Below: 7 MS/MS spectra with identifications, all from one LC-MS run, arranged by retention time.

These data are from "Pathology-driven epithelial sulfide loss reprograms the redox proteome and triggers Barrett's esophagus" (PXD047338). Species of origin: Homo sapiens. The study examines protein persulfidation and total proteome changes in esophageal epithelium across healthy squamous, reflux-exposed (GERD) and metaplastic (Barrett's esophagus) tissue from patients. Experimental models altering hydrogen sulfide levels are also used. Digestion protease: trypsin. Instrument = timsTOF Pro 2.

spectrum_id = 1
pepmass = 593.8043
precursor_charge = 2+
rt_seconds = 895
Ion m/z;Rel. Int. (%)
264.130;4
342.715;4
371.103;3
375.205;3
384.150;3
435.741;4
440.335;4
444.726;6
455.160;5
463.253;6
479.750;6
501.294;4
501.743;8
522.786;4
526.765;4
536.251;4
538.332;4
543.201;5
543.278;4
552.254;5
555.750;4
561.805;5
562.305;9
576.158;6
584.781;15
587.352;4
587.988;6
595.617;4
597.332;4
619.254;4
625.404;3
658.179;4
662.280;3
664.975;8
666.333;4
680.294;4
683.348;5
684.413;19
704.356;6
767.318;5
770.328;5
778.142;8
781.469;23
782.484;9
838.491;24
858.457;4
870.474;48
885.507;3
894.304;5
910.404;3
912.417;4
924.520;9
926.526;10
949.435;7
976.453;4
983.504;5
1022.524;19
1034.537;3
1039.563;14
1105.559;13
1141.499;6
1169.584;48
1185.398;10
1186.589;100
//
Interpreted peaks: 587.352: y6; 684.413: y7 +P; 342.715: y7^2; 781.469: y8 +P; 838.491: y9 +G; 1039.563: y11 +NS; 1022.524: y11-NH3; 561.805: p-CH4SO^2
Proposed peptides:
- M(+15.99)NSGPPGLGGKR (0.90)

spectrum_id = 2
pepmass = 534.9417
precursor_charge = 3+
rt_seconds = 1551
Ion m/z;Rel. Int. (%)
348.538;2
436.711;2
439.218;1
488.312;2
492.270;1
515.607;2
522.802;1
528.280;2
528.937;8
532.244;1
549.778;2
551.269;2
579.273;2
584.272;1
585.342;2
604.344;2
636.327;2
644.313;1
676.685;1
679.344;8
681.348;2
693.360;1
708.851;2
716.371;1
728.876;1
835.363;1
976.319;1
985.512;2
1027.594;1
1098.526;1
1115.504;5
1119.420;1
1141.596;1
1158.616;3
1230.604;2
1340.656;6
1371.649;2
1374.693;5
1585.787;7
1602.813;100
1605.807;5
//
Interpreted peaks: 488.312: y4; 1158.616: y9; 1374.693: y11 +SE; 436.711: b7^2; 1115.504: b9 +QD; 585.342: y5-H2O; 1141.596: y9-NH3; 679.344: y11-NH3^2; 728.876: y12-NH3^2; 528.937: p-H2O^3
Proposed peptides:
- EVSEDRRQDLLSR (0.90)

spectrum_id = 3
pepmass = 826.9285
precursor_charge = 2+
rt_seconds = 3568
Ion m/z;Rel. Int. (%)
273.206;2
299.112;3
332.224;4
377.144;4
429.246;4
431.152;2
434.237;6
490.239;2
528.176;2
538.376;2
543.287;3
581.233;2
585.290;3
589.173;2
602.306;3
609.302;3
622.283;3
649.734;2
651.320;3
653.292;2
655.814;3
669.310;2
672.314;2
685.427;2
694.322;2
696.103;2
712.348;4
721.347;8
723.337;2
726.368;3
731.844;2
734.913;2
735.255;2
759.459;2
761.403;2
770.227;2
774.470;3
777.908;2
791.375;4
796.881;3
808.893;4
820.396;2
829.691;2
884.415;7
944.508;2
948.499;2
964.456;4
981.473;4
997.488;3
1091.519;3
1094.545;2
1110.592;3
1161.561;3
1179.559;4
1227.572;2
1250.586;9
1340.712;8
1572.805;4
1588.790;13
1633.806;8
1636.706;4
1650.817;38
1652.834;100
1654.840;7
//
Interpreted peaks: 429.246: y4; 543.287: y5 +N; 622.283: b6; 721.347: b7 +V; 884.415: b8 +Y; 997.488: b9 +L; 1110.592: b10 +I
Proposed peptides:
- SAGKYDVYLINPQGK (0.90)

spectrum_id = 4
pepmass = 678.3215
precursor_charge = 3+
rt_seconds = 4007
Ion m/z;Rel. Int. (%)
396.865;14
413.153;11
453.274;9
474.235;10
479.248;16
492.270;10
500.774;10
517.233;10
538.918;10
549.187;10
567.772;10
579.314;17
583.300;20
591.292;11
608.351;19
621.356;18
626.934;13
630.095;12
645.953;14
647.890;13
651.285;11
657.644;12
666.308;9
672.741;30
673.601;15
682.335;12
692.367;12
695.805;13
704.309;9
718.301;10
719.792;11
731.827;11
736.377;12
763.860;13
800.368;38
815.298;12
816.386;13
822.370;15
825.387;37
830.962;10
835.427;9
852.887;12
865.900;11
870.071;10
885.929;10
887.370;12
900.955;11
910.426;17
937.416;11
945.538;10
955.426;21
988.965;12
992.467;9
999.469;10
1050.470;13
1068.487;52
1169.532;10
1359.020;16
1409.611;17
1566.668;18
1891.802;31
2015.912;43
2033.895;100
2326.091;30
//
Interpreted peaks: 825.387: y7; 1068.487: y9 +NE; 1169.532: y10 +T; 736.377: b6; 692.367: y6-H2O; 937.416: y8-NH3; 1050.470: y9-H2O; 704.309: y12-H2O^2; 591.292: b5-NH3; 474.235: b8-H2O^2; 718.301: b12-NH3^2
Proposed peptides:
- AKFNFQQTNEDELSFSK (0.90)

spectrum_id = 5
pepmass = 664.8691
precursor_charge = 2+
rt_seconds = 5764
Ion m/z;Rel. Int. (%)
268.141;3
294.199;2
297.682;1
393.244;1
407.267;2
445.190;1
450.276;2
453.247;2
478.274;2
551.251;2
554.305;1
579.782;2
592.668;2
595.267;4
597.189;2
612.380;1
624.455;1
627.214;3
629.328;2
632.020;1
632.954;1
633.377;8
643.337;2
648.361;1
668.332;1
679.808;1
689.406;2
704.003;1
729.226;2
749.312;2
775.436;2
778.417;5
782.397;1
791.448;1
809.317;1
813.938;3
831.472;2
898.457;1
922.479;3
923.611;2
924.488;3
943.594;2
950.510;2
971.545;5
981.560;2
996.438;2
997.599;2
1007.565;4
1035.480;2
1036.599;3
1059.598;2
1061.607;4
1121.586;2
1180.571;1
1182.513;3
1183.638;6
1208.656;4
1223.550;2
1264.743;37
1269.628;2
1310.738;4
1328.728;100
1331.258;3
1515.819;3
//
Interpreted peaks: 407.267: y3 +IFK; 554.305: y4 +M(+15.99); 1061.607: y9; 268.141: b2 +(-17.03)-QR; 478.274: b4 +PI; 775.436: b7 +PLS; 922.479: b8 +M(+15.99)
Proposed peptides:
- (-17.03)-QRPIPLSM(+15.99)IFK (0.90)

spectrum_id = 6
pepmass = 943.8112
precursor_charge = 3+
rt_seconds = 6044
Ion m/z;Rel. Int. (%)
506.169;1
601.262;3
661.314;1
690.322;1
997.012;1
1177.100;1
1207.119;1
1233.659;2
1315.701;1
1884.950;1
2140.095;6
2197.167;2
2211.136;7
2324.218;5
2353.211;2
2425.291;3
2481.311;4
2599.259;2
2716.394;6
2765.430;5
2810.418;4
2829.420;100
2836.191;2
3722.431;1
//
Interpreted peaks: 661.314: y5; 997.012: y16^2; 2140.095: y17 +F; 2211.136: y18 +A; 2324.218: y19 +L; 2425.291: y20 +T; 2716.394: y23 +SM(+15.99)G; 690.322: b7; 601.262: b6-H2O
Proposed peptides:
- (+42.01)-ASM(+15.99)GTLAFDEYGRPFLIIKDQDRK (0.90)

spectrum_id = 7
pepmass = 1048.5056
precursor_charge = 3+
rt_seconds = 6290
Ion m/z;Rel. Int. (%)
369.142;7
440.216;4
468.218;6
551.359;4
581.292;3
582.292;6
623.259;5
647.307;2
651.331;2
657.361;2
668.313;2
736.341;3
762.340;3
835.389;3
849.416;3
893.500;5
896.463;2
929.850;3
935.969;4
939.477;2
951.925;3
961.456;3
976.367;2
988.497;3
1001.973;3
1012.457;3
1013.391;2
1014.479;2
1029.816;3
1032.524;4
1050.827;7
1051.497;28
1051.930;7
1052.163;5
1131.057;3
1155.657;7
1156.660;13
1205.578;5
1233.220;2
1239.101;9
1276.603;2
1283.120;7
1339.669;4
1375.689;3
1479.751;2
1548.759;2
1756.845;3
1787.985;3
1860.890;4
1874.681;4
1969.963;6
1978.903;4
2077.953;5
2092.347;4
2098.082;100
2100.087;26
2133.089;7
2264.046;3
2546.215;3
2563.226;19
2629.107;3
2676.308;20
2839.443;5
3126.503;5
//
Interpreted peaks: 1756.845: y17; 1131.057: y21^2; 2563.226: y24 +SSQ; 2676.308: y25 +L; 369.142: b4; 581.292: b6 +VL; 668.313: b7 +S; 1012.457: b10 +SQE; 2546.215: y24-NH3
Proposed peptides:
- (-17.03)-QAEGVLSSQEYVLSHTEM(+15.99)PGTLQAADAAIK (0.90)